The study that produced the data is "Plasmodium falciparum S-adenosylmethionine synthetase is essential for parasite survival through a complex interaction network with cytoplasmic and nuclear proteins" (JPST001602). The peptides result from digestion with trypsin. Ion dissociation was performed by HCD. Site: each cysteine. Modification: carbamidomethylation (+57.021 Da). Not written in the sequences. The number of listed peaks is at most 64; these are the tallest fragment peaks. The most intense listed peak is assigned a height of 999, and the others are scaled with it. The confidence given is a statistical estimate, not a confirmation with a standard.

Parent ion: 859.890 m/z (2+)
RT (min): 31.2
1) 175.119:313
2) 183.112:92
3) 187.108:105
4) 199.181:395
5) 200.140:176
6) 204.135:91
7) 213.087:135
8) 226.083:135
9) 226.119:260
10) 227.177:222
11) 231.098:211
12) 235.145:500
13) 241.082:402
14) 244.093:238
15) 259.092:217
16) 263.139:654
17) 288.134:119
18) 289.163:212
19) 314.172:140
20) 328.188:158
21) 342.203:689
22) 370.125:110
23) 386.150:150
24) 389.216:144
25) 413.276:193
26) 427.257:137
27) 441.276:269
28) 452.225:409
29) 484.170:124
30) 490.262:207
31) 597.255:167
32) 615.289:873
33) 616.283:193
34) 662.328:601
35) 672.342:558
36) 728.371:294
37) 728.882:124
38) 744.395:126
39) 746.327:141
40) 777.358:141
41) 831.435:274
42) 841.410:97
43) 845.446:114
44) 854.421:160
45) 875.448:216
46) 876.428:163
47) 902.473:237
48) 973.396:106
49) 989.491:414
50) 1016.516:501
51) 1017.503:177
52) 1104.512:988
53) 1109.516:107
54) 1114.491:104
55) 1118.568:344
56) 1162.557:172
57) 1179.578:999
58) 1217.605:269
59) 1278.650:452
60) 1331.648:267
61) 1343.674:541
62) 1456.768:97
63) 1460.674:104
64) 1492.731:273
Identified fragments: y1 175.12 | a2 231.10 | b2-H2O 241.08 | b2 259.09 | y2 289.16 | b3-H2O 370.13 | y3 452.23 | b4-H2O 484.17 | b5-H2O 597.26 | y4 615.29 | y5 728.37 | y6 875.45 | b8-H2O 973.40 | y7 989.49 | y8 1104.51 | y9 1217.61 | y10 1331.65 | y11 1460.67
First choice: EEENIDNFIYYNR
ID confidence: almost certain
Elemental formula: C76H107N19O27 | Bonds covered: 11 of 12 | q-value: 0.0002